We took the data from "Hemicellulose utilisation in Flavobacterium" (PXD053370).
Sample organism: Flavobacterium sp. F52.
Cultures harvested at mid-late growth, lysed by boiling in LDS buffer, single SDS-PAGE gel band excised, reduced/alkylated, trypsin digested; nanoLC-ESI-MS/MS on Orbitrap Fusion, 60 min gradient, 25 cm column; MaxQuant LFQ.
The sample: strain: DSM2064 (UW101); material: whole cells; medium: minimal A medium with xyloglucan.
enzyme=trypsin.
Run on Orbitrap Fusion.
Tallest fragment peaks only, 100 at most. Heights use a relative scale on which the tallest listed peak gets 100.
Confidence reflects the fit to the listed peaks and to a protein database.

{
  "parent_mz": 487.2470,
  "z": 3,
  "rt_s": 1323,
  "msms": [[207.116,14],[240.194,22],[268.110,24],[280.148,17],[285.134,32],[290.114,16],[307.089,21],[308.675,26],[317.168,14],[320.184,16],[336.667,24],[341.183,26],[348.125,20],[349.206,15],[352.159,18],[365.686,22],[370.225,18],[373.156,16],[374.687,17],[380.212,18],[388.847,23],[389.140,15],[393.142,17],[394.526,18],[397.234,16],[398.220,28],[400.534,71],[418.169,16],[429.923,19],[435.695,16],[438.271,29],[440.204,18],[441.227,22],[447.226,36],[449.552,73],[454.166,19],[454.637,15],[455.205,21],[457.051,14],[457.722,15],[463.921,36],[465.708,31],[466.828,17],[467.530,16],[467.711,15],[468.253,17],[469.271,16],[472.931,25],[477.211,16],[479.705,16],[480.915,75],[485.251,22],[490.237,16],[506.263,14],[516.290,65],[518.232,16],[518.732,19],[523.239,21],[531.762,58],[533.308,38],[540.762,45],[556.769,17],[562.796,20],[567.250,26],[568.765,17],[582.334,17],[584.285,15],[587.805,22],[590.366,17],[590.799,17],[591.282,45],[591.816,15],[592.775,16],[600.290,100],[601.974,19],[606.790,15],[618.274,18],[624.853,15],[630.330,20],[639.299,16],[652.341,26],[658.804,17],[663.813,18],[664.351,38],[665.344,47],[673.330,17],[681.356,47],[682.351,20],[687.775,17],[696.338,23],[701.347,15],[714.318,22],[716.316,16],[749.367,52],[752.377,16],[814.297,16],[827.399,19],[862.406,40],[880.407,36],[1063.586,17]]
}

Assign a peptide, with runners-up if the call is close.
LFHSINDFHTTK (confidence 0.99)

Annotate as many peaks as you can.
y3 (349.206), y5^2+ (317.168), y6^2+ (374.687), y7 (862.406), y9^2+ (531.762), y10^2+ (600.290), y11^3+ (449.552), b3 (398.220), b4 (485.251), b7 (827.399), b10^2+ (606.790), y4-H2O (468.253), y6-H2O^2+ (365.686), y9-NH3^2+ (523.239), y10-H2O^2+ (591.282), b3-H2O (380.212), a3 (370.225)